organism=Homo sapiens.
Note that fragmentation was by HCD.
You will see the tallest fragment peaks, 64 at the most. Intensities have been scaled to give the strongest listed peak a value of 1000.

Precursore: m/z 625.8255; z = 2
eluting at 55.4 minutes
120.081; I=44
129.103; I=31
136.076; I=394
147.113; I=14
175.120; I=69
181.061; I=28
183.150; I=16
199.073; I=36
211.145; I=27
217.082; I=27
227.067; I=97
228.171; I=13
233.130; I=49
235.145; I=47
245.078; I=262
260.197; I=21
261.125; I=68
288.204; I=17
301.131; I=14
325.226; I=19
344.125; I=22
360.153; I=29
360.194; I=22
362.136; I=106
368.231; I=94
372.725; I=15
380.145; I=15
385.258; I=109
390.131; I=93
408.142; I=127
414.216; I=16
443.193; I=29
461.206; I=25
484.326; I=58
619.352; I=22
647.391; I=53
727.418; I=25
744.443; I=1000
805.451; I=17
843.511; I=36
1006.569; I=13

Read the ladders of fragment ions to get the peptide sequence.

A neutral mass of 1249.636 Da follows from the precursor at m/z 625.8255 with charge 2+.

y ions: C-terminus first, starting mass water plus a proton (19.018):
y1 175.120: +156.102 = R
y2 288.204: +113.084 = L/I
y3 385.258: +97.054 = P
y4 484.326: +99.068 = V
y5 647.391: +163.065 = Y
y6 744.443: +97.052 = P
y7 843.511: +99.068 = V
y8 1006.569: +163.058 = Y
Delta (MH+ - last y): 244.07 = a mass that would fit D + E, or M(+15.99) + P

For the b series, read from the N-terminus and start from a proton (1.007):
b2 245.078: +244.071 = a mass that would fit D + E, or M(+15.99) + P
b3 408.142: +163.064 = Y

Combined: [244.071 Da]YVPYVPLR. These steps give only the mass of each gap. Read L as L or I.

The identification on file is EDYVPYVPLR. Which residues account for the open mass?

ED weighs 244.070, for the gap of 244.071.
Peptide mass: 1249.634 Da (calculated).

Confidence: 99%
Labelled peaks:
| m/z | ion |
|---|---|
| 744.443 | y6 |
| 136.076 | immonium Y |
| 245.078 | b2 |
| 408.142 | b3 |
| 385.258 | y3 |
| 227.067 | b2-18 |
| 368.231 | y3-17 |
| 390.131 | b3-18 |
| 175.120 | y1 |
| 261.125 | internal-PY |
| 484.326 | y4 |
| 647.391 | y5 |
| 233.130 | internal-PY-28 |
| 843.511 | y7 |
| 211.145 | internal-PL |
| 217.082 | a2 |
| 727.418 | y6-17 |
| 360.194 | internal-YVP |
| 288.204 | y2 |
| 183.150 | internal-PL-28 |
| 372.725 | y6(2+) |
| 380.145 | a3 |
| 1006.569 | y8 |